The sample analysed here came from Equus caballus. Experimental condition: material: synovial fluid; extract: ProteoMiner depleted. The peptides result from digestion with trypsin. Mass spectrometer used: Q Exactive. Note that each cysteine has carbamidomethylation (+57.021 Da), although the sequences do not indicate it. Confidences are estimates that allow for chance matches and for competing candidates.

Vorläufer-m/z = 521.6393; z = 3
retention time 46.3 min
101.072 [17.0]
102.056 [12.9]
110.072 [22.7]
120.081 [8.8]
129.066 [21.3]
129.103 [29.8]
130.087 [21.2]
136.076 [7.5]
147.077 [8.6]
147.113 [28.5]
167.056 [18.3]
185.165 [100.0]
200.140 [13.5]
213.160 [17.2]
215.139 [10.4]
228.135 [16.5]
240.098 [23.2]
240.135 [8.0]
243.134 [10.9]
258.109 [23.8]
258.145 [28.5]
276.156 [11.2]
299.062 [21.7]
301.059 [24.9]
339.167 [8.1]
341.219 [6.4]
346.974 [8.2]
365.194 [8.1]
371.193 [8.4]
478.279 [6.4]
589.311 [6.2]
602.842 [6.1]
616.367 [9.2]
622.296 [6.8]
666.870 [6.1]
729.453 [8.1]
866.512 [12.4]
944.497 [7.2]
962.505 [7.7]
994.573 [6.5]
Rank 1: VIEQVQHINLLQ(deam)K, 90% / VIEQVQHIN(deam)LLQK, 5%
Localization is not certain.
Mods: deamidation on Q12; Elemental formula: C70H119N19O21; Calculated mass: 1561.8828 Da; Species: Equus caballus
Fragment assignments (best match): 101.072 = Q immonium, 102.056 = E immonium, 110.072 = H immonium, 129.103 = y1-H2O, 130.087 = y1-NH3, 147.113 = y1, 185.165 = a2, 213.160 = b2, 258.145 = y2-H2O, 276.156 = y2, 341.219 = internal-INL, 365.194 = internal-VQH, 371.193 = internal-IEQ, 478.279 = internal-VQHI, 602.842 = y10-NH3++, 616.367 = y5, 666.870 = y11-H2O++, 729.453 = y6, 866.512 = y7, 994.573 = y8